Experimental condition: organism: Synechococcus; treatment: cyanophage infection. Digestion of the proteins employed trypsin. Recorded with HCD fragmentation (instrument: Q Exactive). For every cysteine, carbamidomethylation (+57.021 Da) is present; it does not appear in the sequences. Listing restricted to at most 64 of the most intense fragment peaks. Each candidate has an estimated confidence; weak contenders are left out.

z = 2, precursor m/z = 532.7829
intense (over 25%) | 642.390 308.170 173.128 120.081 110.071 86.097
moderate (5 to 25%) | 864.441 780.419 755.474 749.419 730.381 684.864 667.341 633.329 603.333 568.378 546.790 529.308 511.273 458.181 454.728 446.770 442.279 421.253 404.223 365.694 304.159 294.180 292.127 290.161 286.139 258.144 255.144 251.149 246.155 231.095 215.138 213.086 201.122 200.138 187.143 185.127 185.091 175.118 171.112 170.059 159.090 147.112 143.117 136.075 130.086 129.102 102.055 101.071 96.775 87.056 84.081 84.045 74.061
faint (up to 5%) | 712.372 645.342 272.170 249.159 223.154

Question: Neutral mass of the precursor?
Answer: 1063.551 Da, where the mass equals 2 times (m/z − 1.00728).

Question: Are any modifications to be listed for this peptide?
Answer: None to report.

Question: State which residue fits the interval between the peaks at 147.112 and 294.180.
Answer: The interval measures 147.068 and matches phenylalanine (F), residue mass 147.068.

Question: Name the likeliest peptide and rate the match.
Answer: SLDDQVLFK
Estimated confidence: 99%

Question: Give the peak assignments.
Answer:
147.112 → y1+ +K
294.180 → y2+ +F
749.419 → y6+
864.441 → y7+ +D
201.122 → b2+ +SL
129.102 → y1-H2O+
130.086 → y1-NH3+
173.128 → a2+
84.045 → Imm-Q-NH3
84.081 → Imm-K-NH3
86.097 → Imm-L/I
101.071 → Imm-Q
120.081 → Imm-F